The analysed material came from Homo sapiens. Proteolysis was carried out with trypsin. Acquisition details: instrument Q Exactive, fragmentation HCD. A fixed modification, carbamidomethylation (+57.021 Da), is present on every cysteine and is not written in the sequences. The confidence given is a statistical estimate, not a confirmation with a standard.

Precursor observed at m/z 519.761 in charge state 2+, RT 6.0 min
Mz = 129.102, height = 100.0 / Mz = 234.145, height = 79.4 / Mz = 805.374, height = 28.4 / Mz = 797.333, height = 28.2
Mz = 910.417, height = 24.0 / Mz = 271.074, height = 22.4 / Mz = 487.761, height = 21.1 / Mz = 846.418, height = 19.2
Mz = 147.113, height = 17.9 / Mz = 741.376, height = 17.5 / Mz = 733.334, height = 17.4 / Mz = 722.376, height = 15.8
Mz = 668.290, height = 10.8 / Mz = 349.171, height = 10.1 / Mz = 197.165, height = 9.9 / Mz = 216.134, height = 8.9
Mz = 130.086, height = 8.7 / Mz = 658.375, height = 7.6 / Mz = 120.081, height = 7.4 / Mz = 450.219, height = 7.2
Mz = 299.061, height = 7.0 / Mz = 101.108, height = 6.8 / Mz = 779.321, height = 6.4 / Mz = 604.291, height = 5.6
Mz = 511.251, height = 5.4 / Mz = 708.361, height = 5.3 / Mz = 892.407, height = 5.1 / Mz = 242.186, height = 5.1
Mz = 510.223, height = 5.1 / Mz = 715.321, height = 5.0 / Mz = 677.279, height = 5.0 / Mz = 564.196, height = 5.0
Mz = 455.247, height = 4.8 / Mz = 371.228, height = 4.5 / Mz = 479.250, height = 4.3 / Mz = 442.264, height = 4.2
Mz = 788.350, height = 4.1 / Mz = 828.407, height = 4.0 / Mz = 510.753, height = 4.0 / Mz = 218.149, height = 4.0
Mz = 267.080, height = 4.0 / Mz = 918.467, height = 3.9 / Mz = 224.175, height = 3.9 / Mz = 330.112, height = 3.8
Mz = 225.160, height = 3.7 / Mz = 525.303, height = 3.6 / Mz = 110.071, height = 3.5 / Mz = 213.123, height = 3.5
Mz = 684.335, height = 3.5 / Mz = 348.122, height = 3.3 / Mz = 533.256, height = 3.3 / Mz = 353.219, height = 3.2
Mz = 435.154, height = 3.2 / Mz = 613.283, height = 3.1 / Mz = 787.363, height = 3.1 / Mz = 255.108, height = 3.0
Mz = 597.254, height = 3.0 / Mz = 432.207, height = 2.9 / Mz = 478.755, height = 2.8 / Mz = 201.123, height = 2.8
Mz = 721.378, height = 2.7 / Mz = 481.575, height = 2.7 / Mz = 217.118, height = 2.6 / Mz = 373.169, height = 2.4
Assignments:
  147.113 y_1
  234.145 y_2
  349.171 y_3
  450.219 y_4
  597.254 y_5
  668.290 y_6
  797.333 y_7
  910.417 y_8
  242.186 b_2
  371.228 b_3
  442.264 b_4
  805.374 b_7
  892.407 b_8
  129.102 y_1-H2O
  130.086 y_1-NH3
  216.134 y_2-H2O
  217.118 y_2-NH3
  432.207 y_4-H2O
  533.256 y_5-CH4SO
  604.291 y_6-CH4SO
  733.334 y_7-CH4SO
  779.321 y_7-H2O
  846.418 y_8-CH4SO
  224.175 b_2-H2O
  225.160 b_2-NH3
  353.219 b_3-H2O
  213.123 b_4-NH3++
  525.303 b_5-CH4SO
  741.376 b_7-CH4SO
  787.363 b_7-H2O
  788.350 b_7-NH3
  828.407 b_8-CH4SO
  101.108 a_1
  487.761 parent-CH4SO++
  510.753 parent-H2O++
  511.251 parent-NH3++
  330.112 internal EAM[+15.9949]-H2O
  348.122 internal EAM[+15.9949]
  435.154 internal AM[+15.9949]TN[+0.9840]
Candidate: KLEAM[+15.9949]TN[+0.9840]SK (confident)
Modified residues: oxidation on M5 and deamidation on N7 | Molecular formula: C42H75N11O17S | Cleavages seen: 8 of 8 | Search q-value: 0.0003 | Protein: Vinculin (VCL, P18206) | Order not fixed by the main ion series: none